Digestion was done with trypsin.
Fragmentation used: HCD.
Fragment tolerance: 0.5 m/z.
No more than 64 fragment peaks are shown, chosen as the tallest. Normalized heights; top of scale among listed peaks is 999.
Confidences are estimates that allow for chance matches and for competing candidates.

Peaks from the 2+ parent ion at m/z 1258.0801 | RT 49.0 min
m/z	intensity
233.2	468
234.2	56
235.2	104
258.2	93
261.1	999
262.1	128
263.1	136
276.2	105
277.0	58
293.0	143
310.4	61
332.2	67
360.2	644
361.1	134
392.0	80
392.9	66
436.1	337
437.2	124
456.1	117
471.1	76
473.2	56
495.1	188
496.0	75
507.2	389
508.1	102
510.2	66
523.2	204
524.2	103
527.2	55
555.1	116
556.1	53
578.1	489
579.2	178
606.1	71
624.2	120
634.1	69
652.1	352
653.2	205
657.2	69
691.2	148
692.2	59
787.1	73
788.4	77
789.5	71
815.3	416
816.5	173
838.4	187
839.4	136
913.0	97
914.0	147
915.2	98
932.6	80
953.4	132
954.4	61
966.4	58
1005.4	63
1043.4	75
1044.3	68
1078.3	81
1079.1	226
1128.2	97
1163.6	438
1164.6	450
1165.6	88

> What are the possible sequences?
{"PYVYEYVEGDHPIDFIAAC(+57.02)EK": "confident, 99%"}

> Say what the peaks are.
233.2 [a2], 258.2 [y2-H2O], 261.1 [b2], 276.2 [y2], 332.2 [a3], 360.2 [b3], 361.1 [b3 isotope], 436.1 [y3], 437.2 [y3 isotope], 495.1 [a4], 507.2 [y4], 508.1 [y4 isotope], 523.2 [b4], 578.1 [y5], 579.2 [y5 isotope], 624.2 [a5], 652.1 [b5], 815.3 [b6], 838.4 [y7], 913.0 [b15++], 932.6 [y16++], 953.4 [y8], 954.4 [y8 isotope], 1043.4 [b8], 1128.2 [y19++], 1163.6 [y10]

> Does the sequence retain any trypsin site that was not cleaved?
No site was missed.

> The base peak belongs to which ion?
It is b2 at m/z 261.1: the first 2 residues (PY), charge 1+.

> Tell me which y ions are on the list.
y2, y3, y4, y5, y7, y8, y10, y16 and y19.

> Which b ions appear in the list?
b2, b3, b4, b5, b6, b8 and b15.